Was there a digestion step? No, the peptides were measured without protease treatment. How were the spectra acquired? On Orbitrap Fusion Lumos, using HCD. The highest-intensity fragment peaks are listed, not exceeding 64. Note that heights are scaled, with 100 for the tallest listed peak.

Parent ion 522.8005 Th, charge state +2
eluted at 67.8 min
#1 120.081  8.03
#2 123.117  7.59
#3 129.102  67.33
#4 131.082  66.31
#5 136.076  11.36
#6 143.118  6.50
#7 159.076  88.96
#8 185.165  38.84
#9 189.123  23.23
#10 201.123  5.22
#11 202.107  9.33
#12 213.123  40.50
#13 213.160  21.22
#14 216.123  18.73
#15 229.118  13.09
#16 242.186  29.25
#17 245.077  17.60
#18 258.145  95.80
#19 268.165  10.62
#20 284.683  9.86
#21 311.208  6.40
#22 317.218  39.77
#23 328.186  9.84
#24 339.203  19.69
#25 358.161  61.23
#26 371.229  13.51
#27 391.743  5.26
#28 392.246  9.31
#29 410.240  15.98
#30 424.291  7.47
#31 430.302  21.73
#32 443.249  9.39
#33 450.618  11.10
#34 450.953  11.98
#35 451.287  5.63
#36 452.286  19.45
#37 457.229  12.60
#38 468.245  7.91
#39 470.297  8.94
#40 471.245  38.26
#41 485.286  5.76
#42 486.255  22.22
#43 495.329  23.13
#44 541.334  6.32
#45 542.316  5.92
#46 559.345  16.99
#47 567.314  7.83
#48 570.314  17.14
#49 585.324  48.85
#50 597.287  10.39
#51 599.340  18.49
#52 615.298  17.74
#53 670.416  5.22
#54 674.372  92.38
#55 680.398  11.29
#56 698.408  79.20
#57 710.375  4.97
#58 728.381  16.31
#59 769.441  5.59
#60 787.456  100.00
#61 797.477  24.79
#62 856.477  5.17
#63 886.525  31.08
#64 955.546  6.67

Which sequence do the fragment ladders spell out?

Charge 2+ and m/z 522.8005 put the neutral mass of the precursor at 1043.586 Da.

Here is the y series, read from the C-terminus and starting from water plus a proton (19.018):
y2 189.123: +170.105 = possibly A + V, or G + L/I
y3 317.218: +128.095 = K
y4 430.302: +113.084 = L/I
y5 559.345: +129.043 = E
y6 674.372: +115.027 = D
y7 787.456: +113.084 = L/I
y8 886.525: +99.069 = V
Delta mass, final y ion to intact peptide (MH+): 158.07 = possibly A + S, or G + T

b ladder, starting at 1.007 for a proton, read from the N-terminus:
b2 159.076: +158.069 = possibly A + S, or G + T
b3 258.145: +99.069 = V
b4 371.229: +113.084 = L/I
b5 486.255: +115.026 = D
b6 615.298: +129.043 = E
b7 728.381: +113.083 = L/I
b8 856.477: +128.096 = K
b9 955.546: +99.069 = V
The whole peptide (MH+ - H2O) lies 71.04 above the last b ion, matching A

Reading, N- to C-terminus: [158.069 Da]VLDELKVA (unresolved stretches are given as masses). L = Leu or Ile.

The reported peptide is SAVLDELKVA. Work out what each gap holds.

- SA: calculated 158.069, observed 158.069
The whole peptide comes to 1043.586 Da, against 1043.586 measured.

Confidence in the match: secure
Identified fragments: y7 at 787.456, b3 at 258.145, y6 at 674.372, b2 at 159.076, a2 at 131.082, int. LDE at 358.161, y3 at 317.218, int. VL-CO at 185.165, int. LDEL at 471.245, y8 at 886.525, int. LK at 242.186, y2 at 189.123, b5 at 486.255, y4 at 430.302, int. VL at 213.160, b6 at 615.298, int. DE at 245.077, y5 at 559.345, b7 at 728.381, b4 at 371.229, int. LD at 229.118, int. VLDE at 457.229, b6-H2O at 597.287, int. VLD at 328.186, int. ELKV at 470.297, b5-H2O at 468.245, b9 at 955.546, y5-H2O at 541.334, y5-NH3 at 542.316, y7-H2O at 769.441, int. LD-CO at 201.123, b8 at 856.477, b7-H2O at 710.375